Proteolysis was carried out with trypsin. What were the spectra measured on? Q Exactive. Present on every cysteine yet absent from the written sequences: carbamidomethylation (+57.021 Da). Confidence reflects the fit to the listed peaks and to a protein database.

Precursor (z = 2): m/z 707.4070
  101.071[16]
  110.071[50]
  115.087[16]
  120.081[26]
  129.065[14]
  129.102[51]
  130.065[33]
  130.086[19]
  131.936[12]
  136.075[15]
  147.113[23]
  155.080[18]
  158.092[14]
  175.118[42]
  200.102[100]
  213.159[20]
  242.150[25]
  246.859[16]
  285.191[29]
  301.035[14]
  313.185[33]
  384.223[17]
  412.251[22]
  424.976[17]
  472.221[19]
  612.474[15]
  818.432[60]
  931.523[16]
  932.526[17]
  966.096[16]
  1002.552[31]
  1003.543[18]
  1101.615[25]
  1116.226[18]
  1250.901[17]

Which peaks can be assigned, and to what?
101.07 [a_2] | 129.07 [b_2] | 129.10 [y_1-H2O] | 130.09 [y_1-NH3] | 147.11 [y_1] | 200.10 [b_3] | 213.16 [int(IV)] | 285.19 [a_4] | 313.19 [b_4] | 412.25 [b_5] | 472.22 [int(PMKD)] | 818.43 [y_7] | 931.52 [y_8] | 932.53 [y_8 iso1] | 1002.55 [y_9] | 1101.62 [y_10]

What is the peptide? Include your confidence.
GAAIVALPMKDTVK
Match confidence: confident

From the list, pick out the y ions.
y1, y7, y8, y9 and y10.

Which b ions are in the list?
b2, b3, b4 and b5.

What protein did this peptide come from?
2-C-methyl-D-erythritol 4-phosphate cytidylyltransferase (ispD, A0A0K2GGX3), residues 113 to 126.